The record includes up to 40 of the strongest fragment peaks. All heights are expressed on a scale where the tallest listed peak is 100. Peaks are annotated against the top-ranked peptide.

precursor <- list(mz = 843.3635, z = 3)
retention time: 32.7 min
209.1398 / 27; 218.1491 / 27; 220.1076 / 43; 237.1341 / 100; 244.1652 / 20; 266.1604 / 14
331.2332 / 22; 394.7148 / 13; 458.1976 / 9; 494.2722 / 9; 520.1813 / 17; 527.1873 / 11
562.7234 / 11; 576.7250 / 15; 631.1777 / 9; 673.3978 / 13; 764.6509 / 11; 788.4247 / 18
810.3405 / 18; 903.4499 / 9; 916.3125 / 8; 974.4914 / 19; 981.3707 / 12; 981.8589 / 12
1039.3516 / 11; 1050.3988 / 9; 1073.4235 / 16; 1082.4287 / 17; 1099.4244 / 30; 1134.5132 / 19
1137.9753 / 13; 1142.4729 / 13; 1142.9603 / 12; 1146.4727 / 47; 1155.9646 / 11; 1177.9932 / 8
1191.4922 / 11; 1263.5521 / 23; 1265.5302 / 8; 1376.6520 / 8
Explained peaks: y2 at 218.1491 | y3 at 331.2332 | y6 at 673.3978 | y7 at 788.4247 | y7^2 at 394.7148 | y8 at 903.4499 | y9 at 974.4914 | y10 at 1134.5132 | y11 at 1263.5521 | y12 at 1376.6520 | b8 at 1039.3516 | b8^2 at 520.1813 | b9^2 at 576.7250 | b18^2 at 1099.4244 | b19^2 at 1155.9646 | b20^2 at 1191.4922 | internal-ADDR at 458.1976
Putative peptide: (+42.01)-HTEC(+57.02)C(+57.02)HGDLLEC(+57.02)ADDRADLAK
Confidence in the match: fairly high, 90%
Other candidates: none
Formula: C100H158N32O39S3
Mass error: +6.3 ppm
Intensity explained: 38%
Protein's organism: Homo sapiens
Precursor neutral mass: 2527.069 Da
Stretches of unproven order: H1-D8, R16-D18

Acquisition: The material is from Homo sapiens. Experimental condition: clinical group: rheumatoid arthritis; material: CD19+ B cells; method: LC-MS/MS Q Exactive. Fragmentation: HCD.